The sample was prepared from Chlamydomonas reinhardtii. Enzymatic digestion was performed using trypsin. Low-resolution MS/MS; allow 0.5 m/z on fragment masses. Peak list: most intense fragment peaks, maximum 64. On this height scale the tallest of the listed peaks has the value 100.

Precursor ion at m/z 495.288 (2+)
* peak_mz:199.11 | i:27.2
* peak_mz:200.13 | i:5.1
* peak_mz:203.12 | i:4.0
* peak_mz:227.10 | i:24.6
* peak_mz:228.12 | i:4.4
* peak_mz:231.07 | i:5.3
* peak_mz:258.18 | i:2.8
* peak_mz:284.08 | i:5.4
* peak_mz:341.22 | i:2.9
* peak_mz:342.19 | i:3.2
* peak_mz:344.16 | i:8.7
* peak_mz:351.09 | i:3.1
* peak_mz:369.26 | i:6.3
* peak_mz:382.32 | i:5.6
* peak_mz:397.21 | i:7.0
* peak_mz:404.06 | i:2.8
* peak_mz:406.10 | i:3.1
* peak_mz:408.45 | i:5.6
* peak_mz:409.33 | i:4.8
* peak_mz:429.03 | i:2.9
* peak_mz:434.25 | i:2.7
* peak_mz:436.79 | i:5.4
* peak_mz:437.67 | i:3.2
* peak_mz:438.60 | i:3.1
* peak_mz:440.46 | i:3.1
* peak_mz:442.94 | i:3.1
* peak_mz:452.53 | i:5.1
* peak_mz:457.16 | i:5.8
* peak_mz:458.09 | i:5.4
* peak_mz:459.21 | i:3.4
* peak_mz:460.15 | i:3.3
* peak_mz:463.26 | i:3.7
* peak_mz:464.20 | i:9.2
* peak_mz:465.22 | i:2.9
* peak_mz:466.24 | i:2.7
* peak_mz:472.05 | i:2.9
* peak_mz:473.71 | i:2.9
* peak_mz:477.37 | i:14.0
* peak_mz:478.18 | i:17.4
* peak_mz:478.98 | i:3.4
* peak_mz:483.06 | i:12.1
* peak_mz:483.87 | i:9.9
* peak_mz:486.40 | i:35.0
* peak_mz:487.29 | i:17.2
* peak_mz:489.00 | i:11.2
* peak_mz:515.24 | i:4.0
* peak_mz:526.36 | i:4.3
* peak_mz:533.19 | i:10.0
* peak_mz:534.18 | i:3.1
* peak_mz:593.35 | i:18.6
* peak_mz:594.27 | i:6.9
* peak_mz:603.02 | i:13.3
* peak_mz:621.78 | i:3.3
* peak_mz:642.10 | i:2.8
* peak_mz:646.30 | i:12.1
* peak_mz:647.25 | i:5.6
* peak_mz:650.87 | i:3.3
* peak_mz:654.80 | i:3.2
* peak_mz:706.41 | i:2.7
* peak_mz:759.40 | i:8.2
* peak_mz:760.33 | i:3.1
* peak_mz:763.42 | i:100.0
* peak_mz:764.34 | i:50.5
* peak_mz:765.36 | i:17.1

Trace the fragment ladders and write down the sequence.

Given a precursor m/z of 495.288 and a charge of 2+, the neutral mass equals 988.561 Da.

y ladder, read from the C-terminal end, beginning with water plus a proton (19.018):
y? 351.09: +332.07 = unidentified residues
y? 464.20: +113.11 = L/I
y? 593.35: +129.15 = E
y? 706.41: +113.06 = L/I
y? 763.42: +57.01 = G
The whole peptide (MH+) lies 226.15 above the last y ion, matching a gap (could be E + P, or L/I + L/I, in either order)

b fragments, read from the N-terminus, starting with one proton (1.007):
b2 227.10: +226.09 = a gap (could be E + P, or L/I + L/I, in either order)
b3 284.08: +56.98 = G
b4 397.21: +113.13 = L/I
b5 526.36: +129.15 = E

Partial sequence: (226.09 Da)GLEL(332.07 Da). Any L could be I.

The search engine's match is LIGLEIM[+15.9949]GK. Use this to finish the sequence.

226.09: LI, 226.168 by calculation
332.07: M[+15.9949]GK, 332.152 by calculation
Whole peptide: calculated 988.563 Da, measured 988.561.

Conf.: near certain, 99%
Labelled peaks: 351.09 -> y_3 +M[+15.9949]GK; 464.20 -> y_4 +I; 593.35 -> y_5 +E; 706.41 -> y_6 +L; 763.42 -> y_7 +G; 227.10 -> b_2 +LI; 284.08 -> b_3 +G; 397.21 -> b_4 +L; 526.36 -> b_5 +E; 199.11 -> a_2; 369.26 -> a_4; 486.40 -> p-H2O++; 465.22 -> y_4 13C; 594.27 -> y_5 13C; 764.34 -> y_7 13C